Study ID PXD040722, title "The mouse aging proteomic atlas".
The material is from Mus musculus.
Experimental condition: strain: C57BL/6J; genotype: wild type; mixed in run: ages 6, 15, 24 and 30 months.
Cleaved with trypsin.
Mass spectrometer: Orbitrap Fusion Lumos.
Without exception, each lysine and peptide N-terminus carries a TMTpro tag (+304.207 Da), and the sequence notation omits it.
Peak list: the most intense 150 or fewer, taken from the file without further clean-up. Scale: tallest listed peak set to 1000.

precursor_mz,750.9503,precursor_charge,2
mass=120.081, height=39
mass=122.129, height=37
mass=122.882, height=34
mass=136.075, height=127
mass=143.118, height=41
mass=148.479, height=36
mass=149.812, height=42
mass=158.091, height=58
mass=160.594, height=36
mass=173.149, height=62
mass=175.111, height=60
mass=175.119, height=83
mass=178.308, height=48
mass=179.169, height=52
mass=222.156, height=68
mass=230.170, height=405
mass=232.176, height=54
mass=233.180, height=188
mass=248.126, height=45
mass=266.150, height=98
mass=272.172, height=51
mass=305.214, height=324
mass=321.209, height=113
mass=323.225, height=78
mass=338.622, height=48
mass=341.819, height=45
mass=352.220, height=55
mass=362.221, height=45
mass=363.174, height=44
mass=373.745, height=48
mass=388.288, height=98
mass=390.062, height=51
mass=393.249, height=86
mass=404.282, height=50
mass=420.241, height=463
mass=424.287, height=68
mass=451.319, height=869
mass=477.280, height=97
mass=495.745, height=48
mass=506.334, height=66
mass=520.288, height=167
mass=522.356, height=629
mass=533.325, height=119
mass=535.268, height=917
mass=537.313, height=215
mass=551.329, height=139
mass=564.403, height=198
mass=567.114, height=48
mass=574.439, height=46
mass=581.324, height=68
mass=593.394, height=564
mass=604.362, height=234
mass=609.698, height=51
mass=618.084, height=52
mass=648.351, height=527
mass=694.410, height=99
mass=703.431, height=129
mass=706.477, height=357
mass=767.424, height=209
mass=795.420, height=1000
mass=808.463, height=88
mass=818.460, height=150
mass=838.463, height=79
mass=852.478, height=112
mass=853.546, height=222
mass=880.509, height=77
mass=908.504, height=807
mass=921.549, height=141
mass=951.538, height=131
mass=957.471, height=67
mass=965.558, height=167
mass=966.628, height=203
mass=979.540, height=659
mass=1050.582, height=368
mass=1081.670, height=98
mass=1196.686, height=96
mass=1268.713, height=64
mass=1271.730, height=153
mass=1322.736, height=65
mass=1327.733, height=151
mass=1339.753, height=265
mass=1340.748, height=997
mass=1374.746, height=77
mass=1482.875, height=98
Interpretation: DDLFLAAK [99%]
Modifications: only the fixed ones | Molecular formula: C57[13C]14H115N11[15N]4O19 | Explained intensity: 53% | Bond coverage: 7 of 7 | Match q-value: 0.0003 | Protein: Histone-lysine N-methyltransferase Smyd1 (Smyd1, P97443) | Residues: 285-292 | Species: Mus musculus | Residues whose order the peaks leave open: none
Peak labels:
120.081 imm(F)
305.214 tag ion
420.241 b1
451.319 y1
522.356 y2
535.268 b2
593.394 y3
648.351 b3
706.477 y4
767.424 a4
795.420 b4
853.546 y5
880.509 a5
908.504 b5
966.628 y6
979.540 b6
1050.582 b7